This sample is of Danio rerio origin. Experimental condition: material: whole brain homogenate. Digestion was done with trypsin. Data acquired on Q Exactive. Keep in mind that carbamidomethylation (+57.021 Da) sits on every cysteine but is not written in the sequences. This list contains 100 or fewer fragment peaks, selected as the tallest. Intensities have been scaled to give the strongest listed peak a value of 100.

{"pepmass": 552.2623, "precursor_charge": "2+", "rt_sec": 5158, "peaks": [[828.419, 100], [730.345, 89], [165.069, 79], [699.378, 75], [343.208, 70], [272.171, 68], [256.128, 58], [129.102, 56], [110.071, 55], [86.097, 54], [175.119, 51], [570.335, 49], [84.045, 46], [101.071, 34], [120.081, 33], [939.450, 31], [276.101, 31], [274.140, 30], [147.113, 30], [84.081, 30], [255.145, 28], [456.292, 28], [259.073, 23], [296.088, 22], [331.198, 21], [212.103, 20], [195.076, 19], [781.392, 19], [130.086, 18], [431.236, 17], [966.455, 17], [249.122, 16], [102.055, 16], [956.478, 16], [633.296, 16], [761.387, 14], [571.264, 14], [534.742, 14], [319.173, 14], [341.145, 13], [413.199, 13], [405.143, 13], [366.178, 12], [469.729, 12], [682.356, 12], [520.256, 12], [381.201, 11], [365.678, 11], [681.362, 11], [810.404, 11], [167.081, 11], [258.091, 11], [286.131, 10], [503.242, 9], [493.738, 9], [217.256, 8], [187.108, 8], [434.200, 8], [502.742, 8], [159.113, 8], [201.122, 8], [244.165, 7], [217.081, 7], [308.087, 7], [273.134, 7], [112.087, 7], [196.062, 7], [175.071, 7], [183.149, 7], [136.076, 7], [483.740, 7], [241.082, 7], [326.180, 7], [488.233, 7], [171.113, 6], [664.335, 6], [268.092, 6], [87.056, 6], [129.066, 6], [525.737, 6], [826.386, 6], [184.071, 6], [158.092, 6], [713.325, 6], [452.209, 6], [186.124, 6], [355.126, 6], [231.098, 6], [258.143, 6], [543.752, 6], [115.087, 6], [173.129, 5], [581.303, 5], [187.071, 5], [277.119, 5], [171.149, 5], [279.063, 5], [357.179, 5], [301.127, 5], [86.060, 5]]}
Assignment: M(ox)QEENLAPR
How sure: 0.99
Molecular formula: C44H74N14O17S | Monoisotopic mass: 1102.5077 Da | Backbone bonds with an ion: 8 of 8 | Protein: Leucine-rich PPR motif-containing protein, mitochondrial (lrpprc, A0A8N1TT16) | Residues: 1008-1016 | Organism: Danio rerio | Observed mass: 1102.510 Da | Stretches of unproven order: none
Ions assigned:
m/z 828.419: y7
m/z 699.378: y6
m/z 343.208: y3
m/z 272.171: y2
m/z 86.097: immonium L/I
m/z 175.119: y1
m/z 570.335: y5
m/z 84.045: immonium E-18
m/z 101.071: immonium Q
m/z 939.450: y8-17
m/z 276.101: b2
m/z 255.145: y2-17
m/z 456.292: y4
m/z 259.073: b2-17
m/z 212.103: b2-64
m/z 102.055: immonium E
m/z 956.478: y8
m/z 341.145: b3-64
m/z 405.143: b3
m/z 682.356: y6-17
m/z 681.362: y6-18
m/z 810.404: y7-18
m/z 258.091: b2-18
m/z 112.087: immonium R-17
m/z 326.180: y3-17
m/z 87.056: immonium N
m/z 158.092: y1-17
m/z 543.752: precursor-17^2+
m/z 357.179: int ENL
Another precursor seems to contribute: SSVVPSDGQAR (2+), giving b2 175.071, b3 274.140, y4 431.236, y6 633.296, y7 730.345